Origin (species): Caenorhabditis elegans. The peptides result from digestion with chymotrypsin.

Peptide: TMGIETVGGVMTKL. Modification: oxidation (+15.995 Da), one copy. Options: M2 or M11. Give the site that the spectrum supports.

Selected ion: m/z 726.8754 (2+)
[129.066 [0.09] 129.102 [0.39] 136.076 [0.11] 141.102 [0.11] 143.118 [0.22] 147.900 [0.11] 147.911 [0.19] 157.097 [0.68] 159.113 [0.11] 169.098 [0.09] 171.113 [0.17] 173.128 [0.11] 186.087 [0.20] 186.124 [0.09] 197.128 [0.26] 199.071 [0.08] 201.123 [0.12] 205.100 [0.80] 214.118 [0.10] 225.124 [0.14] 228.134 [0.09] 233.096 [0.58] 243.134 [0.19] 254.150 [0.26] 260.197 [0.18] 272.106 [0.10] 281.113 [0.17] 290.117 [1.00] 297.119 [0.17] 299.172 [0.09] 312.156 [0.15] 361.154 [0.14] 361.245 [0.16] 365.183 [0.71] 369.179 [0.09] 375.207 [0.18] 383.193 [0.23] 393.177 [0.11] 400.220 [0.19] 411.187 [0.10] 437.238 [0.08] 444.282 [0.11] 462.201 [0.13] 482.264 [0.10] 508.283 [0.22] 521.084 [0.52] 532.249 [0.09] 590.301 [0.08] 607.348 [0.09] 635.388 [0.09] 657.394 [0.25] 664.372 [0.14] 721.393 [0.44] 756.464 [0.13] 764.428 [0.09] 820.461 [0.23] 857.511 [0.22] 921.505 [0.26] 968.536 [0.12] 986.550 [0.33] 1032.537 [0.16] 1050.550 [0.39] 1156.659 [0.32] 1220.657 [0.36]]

Answer: M11 (TMGIETVGGVM[Oxidation]TKL). Putting the modification on M11 matches b2 at 233.096, b3 at 290.117 and y7 at 721.393; putting it on M2 does not.

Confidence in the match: very strong
Fragment assignments:
290.117  b3
205.100  a2
233.096  b2
721.393  y7
1050.550  y10
1220.657  y12
986.550  y10-CH4SO
1156.659  y12-CH4SO
921.505  y9
657.394  y7-CH4SO
820.461  y8
508.283  y4
857.511  y9-CH4SO
260.197  y2
1032.537  y10-H2O
361.245  y3
361.154  internal-GGVM[Oxidation]
664.372  y6
756.464  y8-CH4SO
444.282  y4-CH4SO
214.118  internal-VGG
272.106  b3-H2O
607.348  y5
532.249  b5